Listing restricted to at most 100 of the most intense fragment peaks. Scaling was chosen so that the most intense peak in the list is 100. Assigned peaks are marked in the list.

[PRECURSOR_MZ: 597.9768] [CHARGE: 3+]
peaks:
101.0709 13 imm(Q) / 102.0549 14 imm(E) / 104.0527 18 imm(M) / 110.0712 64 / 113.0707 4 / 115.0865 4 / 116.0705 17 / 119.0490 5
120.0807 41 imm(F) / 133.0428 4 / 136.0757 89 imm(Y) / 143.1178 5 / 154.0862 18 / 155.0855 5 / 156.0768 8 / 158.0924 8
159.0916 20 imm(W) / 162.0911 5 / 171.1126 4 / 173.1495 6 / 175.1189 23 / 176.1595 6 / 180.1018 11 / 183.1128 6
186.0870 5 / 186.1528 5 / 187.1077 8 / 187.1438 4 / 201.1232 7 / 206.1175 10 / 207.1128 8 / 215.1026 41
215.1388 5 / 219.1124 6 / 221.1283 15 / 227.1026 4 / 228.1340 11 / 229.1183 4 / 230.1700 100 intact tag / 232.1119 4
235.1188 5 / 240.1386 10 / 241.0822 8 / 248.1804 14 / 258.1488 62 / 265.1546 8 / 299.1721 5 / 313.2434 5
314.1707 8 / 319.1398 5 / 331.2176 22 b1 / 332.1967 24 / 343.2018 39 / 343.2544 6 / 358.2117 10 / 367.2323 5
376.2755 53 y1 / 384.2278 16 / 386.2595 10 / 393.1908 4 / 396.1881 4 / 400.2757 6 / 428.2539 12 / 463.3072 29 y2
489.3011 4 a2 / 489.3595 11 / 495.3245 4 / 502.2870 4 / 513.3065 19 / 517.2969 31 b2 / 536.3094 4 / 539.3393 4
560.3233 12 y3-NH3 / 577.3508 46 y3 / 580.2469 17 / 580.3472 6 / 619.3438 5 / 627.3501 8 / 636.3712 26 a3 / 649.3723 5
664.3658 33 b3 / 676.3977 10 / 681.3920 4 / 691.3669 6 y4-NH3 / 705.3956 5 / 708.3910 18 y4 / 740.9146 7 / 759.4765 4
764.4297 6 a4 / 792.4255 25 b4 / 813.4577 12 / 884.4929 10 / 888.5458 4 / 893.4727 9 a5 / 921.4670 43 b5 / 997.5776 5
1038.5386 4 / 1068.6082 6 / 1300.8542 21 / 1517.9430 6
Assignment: (+229.16)-TWFQEYMNSK(+229.16) (prob. 99%)
Theoretical neutral mass: 1790.9067 Da
Matched intensity: 45%
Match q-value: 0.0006
Neutral mass: 1790.909 Da
Residues the ladder does not order: none

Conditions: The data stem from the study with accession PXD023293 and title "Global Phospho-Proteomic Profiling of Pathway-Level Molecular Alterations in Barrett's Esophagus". Biological source: Homo sapiens. The sample: material: esophageal biopsy; multiplexed: Barrett's esophagus, paired adjacent normal and non-Barrett's control biopsies. Proteins were digested with trypsin. The spectra were recorded on Q Exactive HF-X. Processing: isotope clusters collapsed and converted to charge 1; other peaks left as measured.